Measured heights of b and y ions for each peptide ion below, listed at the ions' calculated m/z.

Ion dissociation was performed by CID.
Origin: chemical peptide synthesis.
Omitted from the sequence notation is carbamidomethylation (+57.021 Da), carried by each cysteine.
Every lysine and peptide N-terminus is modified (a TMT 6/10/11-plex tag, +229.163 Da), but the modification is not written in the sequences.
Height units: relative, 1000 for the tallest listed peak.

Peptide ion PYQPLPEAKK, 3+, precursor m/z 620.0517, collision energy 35
367.270 <30> y2 2+
376.276 <170> y1
402.789 <670> y3 2+
467.310 <20> y4 2+
490.286 <350> b2
515.837 <1000> y5 2+
572.379 <90> y6 2+
684.934 <60> y8 2+
715.398 <40> b4
733.534 <70> y2
741.940 <140> b9 2+
766.466 <110> y9 2+
804.571 <100> y3
828.482 <290> b5
933.613 <40> y4
1030.666 <450> y5
1054.577 <150> b7
1143.750 <20> y6
1240.803 <170> y7

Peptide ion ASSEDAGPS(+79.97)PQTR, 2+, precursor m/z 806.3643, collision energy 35
276.167 <20> y2
301.207 <50> b1
383.168 <10> y6 2+
388.239 <30> b2
447.197 <40> y8 2+
475.271 <40> b3
501.278 <940> y4
504.711 <50> y9 2+
569.232 <60> y10 2+
604.314 <90> b4
612.748 <20> y11 2+
656.264 <20> y12 2+
668.276 <30> y5
719.341 <1000> b5
765.329 <130> y6
790.378 <180> b6
822.351 <60> y7
847.399 <180> b7
893.388 <400> y8
944.452 <10> b8
1008.415 <40> y9
1111.451 <30> b9
1311.521 <20> y12
1336.562 <30> b11

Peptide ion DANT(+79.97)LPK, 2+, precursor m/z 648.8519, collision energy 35
345.197 <210> b1
376.276 <320> y1
384.217 <10> y4 2+
416.234 <60> b2
473.328 <1000> y2
476.757 <20> y6 2+
530.277 <130> b3
586.413 <860> y3
711.291 <50> b4
767.427 <20> y4
824.375 <60> b5
881.469 <20> y5
921.428 <30> b6
952.507 <110> y6

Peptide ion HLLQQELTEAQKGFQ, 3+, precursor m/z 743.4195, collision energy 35
294.145 <20> y2
351.166 <50> y3
361.232 <10> b4 2+
418.745 <20> y5 2+
425.261 <30> b5 2+
454.264 <30> y6 2+
480.313 <20> b2
489.782 <110> b6 2+
518.785 <10> y7 2+
546.324 <190> b7 2+
569.309 <30> y8 2+
593.397 <30> b3
596.848 <130> b8 2+
625.851 <40> y9 2+
661.369 <310> b9 2+
690.372 <50> y10 2+
696.888 <410> b10 2+
708.424 <160> y4
721.456 <200> b4
760.917 <170> b11 2+
818.431 <20> y12 2+
836.483 <130> y5
874.973 <10> y13 2+
907.520 <120> y6
939.546 <1000> b12 2+
968.057 <150> b13 2+
978.557 <30> b6
1036.562 <110> y7
1041.591 <310> b14 2+
1091.641 <40> b7
1137.610 <40> y8
1192.689 <10> b8
1321.731 <10> b9
1392.768 <10> b10

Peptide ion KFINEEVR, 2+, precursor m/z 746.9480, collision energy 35
274.187 <470> y2
403.230 <210> y3
481.315 <70> b4 2+
532.273 <90> y4
545.837 <110> b5 2+
587.428 <240> b1
610.358 <550> b6 2+
646.315 <120> y5
659.892 <640> b7 2+
734.497 <150> b2
759.400 <70> y6
847.581 <110> b3
906.468 <240> y7
961.624 <120> b4
1090.666 <340> b5
1219.709 <1000> b6
1318.777 <320> b7

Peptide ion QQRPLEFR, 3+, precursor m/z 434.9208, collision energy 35
175.119 <110> y1
322.187 <610> y2
331.187 <60> y5 2+
358.229 <20> b1
370.224 <20> b4 2+
409.238 <20> y6 2+
426.766 <120> b5 2+
451.230 <60> y3
491.288 <1000> b6 2+
564.314 <130> y4
642.388 <10> b3
661.367 <80> y5

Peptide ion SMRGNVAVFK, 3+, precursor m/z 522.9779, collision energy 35
262.176 <30> y2 2+
302.676 <120> b3 2+
317.202 <50> b1
331.186 <50> b4 2+
376.276 <650> y1
388.208 <150> b5 2+
437.742 <290> b6 2+
448.243 <80> b2
473.261 <1000> b7 2+
482.295 <30> y7 2+
560.345 <40> y8 2+
596.329 <280> b9 2+
604.344 <60> b3
622.413 <650> y3
625.866 <100> y9 2+
661.365 <90> b4
693.450 <450> y4
775.408 <30> b5
792.518 <60> y5
874.477 <40> b6
906.561 <30> y6
945.514 <90> b7
963.582 <80> y7
1044.582 <110> b8
1191.651 <40> b9

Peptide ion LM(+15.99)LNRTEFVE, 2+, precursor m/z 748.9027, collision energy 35
552.308 <20> b7 2+
625.842 <40> b8 2+
675.376 <70> b9 2+
717.417 <1000> b4

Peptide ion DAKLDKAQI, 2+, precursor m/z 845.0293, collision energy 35
345.197 <50> b1
501.305 <50> b5 2+
637.416 <20> y7 2+
672.934 <1000> y8 2+
679.934 <120> b6 2+
688.456 <510> y4
715.453 <130> b7 2+
773.492 <70> b3
779.482 <490> b8 2+
803.482 <60> y5
886.576 <40> b4
916.567 <50> y6
1001.603 <540> b5
1273.824 <30> y7
1344.861 <60> y8

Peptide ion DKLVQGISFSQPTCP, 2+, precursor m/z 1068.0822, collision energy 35
345.197 <30> b1
474.202 <260> y4
602.260 <30> y5
606.889 <60> b7 2+
650.405 <60> b8 2+
689.292 <10> y6
702.455 <30> b2
723.940 <40> b9 2+
767.456 <90> b10 2+
815.539 <50> b3
831.485 <780> b11 2+
836.361 <10> y7
880.011 <70> b12 2+
914.608 <150> b4
923.393 <60> y8
930.535 <230> b13 2+
1010.551 <1000> b14 2+
1036.477 <30> y9
1042.666 <160> b5
1099.688 <60> b6
1212.772 <350> b7
1221.557 <20> y11
1299.804 <100> b8
1446.872 <120> b9
1533.904 <120> b10
1661.963 <640> b11
1790.967 <40> y14
1860.063 <30> b13

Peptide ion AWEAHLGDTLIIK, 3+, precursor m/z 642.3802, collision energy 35
376.276 <400> y1
412.716 <290> b5 2+
469.258 <160> b6 2+
487.287 <20> b2
489.360 <840> y2
494.816 <20> y7 2+
497.769 <130> b7 2+
551.358 <50> y8 2+
555.282 <410> b8 2+
602.444 <740> y3
605.806 <380> b9 2+
616.329 <220> b3
619.887 <150> y9 2+
655.406 <100> y10 2+
662.348 <550> b10 2+
687.366 <130> b4
715.528 <200> y4
718.890 <1000> b11 2+
719.927 <180> y11 2+
775.432 <330> b12 2+
816.576 <150> y5
824.425 <130> b5
931.603 <60> y6
937.509 <20> b6
988.624 <150> y7
1101.708 <40> y8
1109.558 <20> b8